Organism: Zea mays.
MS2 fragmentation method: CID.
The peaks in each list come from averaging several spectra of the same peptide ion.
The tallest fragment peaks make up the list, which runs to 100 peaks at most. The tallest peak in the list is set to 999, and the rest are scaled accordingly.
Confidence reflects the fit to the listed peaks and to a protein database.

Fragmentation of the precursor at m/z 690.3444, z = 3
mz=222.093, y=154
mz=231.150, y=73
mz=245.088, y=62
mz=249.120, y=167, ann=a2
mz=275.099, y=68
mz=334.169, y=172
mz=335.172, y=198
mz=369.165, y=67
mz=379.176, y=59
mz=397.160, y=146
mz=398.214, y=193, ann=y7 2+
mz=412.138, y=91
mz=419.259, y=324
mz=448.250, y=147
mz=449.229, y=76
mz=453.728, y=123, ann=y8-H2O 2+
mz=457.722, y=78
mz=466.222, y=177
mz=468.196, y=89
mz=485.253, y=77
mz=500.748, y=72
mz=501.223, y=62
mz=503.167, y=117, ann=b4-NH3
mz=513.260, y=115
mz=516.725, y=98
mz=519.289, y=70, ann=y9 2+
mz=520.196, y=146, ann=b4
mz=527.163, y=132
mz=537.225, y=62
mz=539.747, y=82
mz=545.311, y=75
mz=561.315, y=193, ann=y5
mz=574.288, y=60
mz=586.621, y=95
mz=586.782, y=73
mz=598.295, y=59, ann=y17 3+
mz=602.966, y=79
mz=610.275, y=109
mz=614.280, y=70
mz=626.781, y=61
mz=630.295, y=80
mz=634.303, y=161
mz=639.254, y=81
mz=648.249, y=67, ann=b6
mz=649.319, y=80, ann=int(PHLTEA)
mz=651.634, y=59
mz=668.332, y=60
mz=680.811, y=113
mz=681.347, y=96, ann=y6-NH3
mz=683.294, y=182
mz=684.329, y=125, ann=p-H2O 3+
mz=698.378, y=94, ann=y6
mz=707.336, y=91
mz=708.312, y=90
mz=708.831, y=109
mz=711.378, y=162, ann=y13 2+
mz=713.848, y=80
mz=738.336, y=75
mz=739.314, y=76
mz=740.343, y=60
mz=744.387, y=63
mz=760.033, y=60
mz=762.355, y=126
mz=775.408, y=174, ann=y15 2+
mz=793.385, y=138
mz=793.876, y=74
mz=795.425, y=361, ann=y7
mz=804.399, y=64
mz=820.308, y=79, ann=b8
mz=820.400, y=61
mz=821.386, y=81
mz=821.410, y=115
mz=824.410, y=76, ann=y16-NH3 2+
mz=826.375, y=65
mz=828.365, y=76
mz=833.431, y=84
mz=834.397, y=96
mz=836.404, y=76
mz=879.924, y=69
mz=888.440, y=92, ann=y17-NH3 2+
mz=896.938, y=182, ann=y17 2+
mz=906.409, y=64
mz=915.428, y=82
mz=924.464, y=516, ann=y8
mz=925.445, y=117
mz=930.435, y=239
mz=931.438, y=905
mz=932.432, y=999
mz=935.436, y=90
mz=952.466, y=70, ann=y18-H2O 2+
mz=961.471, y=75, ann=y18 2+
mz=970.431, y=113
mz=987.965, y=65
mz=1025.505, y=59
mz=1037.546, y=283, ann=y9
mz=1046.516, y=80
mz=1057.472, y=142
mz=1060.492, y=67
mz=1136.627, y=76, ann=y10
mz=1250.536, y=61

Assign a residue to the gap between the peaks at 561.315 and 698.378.
A residue mass of 137.059, that of histidine (H), matches the observed gap of 137.063.

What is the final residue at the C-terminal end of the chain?
Lysine, K.

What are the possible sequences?
FEQDGAGDIVIEPHLTEAK, probability 0.99